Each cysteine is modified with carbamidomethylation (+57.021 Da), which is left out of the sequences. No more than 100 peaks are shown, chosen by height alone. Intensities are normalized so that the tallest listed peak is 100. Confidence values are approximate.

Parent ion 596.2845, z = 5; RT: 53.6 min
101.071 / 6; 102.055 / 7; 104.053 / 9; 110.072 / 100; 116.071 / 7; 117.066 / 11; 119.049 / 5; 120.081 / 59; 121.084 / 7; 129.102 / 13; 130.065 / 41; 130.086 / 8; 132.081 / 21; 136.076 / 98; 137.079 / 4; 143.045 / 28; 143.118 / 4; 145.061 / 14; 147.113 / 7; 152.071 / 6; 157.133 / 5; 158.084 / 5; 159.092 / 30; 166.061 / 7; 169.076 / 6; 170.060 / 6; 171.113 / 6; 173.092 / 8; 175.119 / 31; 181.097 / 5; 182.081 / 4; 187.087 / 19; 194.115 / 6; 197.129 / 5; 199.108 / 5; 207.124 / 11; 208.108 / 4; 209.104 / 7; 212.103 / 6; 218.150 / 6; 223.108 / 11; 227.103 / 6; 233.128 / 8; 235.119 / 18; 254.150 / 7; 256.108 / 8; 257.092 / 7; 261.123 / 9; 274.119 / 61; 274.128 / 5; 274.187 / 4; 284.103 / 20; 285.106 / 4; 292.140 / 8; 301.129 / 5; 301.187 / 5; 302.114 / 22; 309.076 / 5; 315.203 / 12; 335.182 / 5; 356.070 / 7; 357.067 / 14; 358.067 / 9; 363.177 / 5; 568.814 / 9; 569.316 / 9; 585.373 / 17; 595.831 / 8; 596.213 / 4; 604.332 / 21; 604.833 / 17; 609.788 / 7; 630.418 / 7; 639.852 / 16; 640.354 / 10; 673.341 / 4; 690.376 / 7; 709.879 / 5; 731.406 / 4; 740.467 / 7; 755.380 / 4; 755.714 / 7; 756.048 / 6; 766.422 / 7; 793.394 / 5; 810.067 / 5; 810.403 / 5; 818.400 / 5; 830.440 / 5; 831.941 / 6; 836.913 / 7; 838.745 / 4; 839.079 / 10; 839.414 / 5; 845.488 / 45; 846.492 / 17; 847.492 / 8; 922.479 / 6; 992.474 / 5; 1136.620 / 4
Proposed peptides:
1) DWSGSYETAHYMLGTAAGPHPYPTIVR | 0.90
Formula: C135H193N35O40S; Calculated mass: 2976.3865 Da; Intensity explained: 59%; Source protein: Tryptophan synthase beta chain (trpB, Q8X7B6); Residues: 176-202; Taxon: Escherichia coli; Measured neutral mass: 2976.386 Da
Peaks accounted for: 102.06: E immonium | 104.05: M immonium | 110.07: H immonium | 117.07: int SG-CO | 136.08: Y immonium | 137.08: Y immonium M+1 | 143.12: int LG-CO | 145.06: int SG | 159.09: W immonium | 171.11: int LG | 173.09: int TA | 175.12: y1 | 181.10: int PT-H2O | 199.11: int PT | 207.12: int PH-CO | 209.10: int AH | 233.13: int PY-CO | 235.12: int PH | 261.12: int PY | 274.12: a2 | 274.19: y2 | 284.10: b2-H2O | 285.11: b2-H2O M+1 | 292.14: int GPH | 301.13: int HY | 302.11: b2 | 363.18: int AGPH | 568.81: y10++ | 569.32: y10++ M+1 | 585.37: y5 | 604.33: y11++ | 604.83: y11++ M+1 | 639.85: y12++ | 640.35: y12++ M+1 | 690.38: y13++ | 709.88: y14-H2O++ | 731.41: y6-NH3 | 766.42: y15-H2O++ | 831.94: y16-H2O++ | 845.49: y7 | 846.49: y7 M+1 | 847.49: y7 M+2 | 922.48: y17++ | 1136.62: y10

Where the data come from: Species sampled: Escherichia coli. The sample: strain: K-12 BW25113; material: cell lysate (soluble high molecular weight proteome); treatment: crosslinked with disuccinimidyl suberate; extract: SEC fractions pooled, SCX and hSAX fractionation; fraction: SCX 18, hSAX 10. The enzyme used for digestion was trypsin. Instrument | Q Exactive.